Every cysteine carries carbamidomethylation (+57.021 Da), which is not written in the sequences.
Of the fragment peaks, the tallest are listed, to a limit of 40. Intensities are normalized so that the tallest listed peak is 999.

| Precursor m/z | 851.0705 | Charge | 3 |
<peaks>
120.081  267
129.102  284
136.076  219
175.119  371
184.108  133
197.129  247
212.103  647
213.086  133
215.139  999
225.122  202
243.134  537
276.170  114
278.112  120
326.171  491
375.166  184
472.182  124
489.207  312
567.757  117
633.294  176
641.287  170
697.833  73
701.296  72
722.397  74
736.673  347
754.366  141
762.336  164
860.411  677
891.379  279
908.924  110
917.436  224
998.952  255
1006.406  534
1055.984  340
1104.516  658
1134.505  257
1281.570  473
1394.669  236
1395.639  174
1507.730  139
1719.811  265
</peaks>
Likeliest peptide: ELTPNYNPDIIFKDEENTGADR
Match probability: 99%
Other possibilities: none in contention
Mods: none
Mass error: +0.9 ppm
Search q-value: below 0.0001
Precursor neutral mass: 2550.190 Da
Residues the ladder does not order: E1-L2, P8-D9, N17-D21
Interpreted peaks: 120.081 immonium F, 136.076 immonium Y, 175.119 y1, 184.108 internal-PN-CO, 212.103 internal-PN, 213.086 internal-PD, 215.139 a2, 225.122 b2-H2O, 243.134 b2, 276.170 internal-FK, 278.112 internal-NY, 326.171 b3-H2O, 375.166 internal-PNY, 489.207 internal-PNYN, 567.757 y10 2+, 633.294 y6, 641.287 y11 2+, 697.833 y12 2+, 736.673 y19 3+, 754.366 y13 2+, 762.336 y7, 860.411 y15 2+, 891.379 y8, 908.924 y16-NH3 2+, 917.436 y16 2+, 998.952 y17 2+, 1006.406 y9, 1055.984 y18 2+, 1104.516 y19 2+, 1134.505 y10, 1281.570 y11, 1394.669 y12, 1507.730 y13, 1719.811 y15

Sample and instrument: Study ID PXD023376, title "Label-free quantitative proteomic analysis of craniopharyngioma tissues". Taxonomy: Homo sapiens. Sample details: material: tumor tissue; clinical group: adamantinomatous craniopharyngioma. The protein sample was treated with trypsin for digestion. MS instrument: Q Exactive Plus | fragmentation: HCD.